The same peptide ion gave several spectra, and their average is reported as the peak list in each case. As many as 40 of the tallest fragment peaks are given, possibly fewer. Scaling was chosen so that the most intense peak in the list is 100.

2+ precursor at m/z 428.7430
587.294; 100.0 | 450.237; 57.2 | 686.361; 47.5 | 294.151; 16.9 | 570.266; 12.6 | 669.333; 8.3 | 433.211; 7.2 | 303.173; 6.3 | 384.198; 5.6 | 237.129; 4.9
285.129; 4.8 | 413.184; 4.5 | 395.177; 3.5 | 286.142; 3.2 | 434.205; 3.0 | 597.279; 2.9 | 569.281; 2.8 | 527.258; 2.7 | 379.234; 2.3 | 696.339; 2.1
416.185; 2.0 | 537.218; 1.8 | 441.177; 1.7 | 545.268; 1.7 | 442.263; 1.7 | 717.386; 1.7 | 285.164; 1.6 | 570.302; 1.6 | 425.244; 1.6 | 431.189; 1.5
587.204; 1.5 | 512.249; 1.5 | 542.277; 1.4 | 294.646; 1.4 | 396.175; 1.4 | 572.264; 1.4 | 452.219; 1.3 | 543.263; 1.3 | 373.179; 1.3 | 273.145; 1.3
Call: GLVHFQR (prob. 99%)
Mods: none | Formula: C39H61N13O9 | Share of listed intensity explained: 87% | Order taken from the database: G1-L2, Q6-R7
Explained peaks: 303.173 [y2]; 450.237 [y3]; 587.294 [y4]; 294.151 [y4++]; 686.361 [y5]; 285.164 [y2-H2O]; 286.142 [y2-NH3]; 433.211 [y3-NH3]; 569.281 [y4-H2O]; 570.266 [y4-NH3]; 669.333 [y5-NH3]; 237.129 [internal-VH]; 285.129 [internal-HF]; 384.198 [internal-VHF]; 413.184 [internal-HFQ]; 512.249 [internal-VHFQ]

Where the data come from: In terms of species, the sample is from Zea mays. The data were collected using CID fragmentation.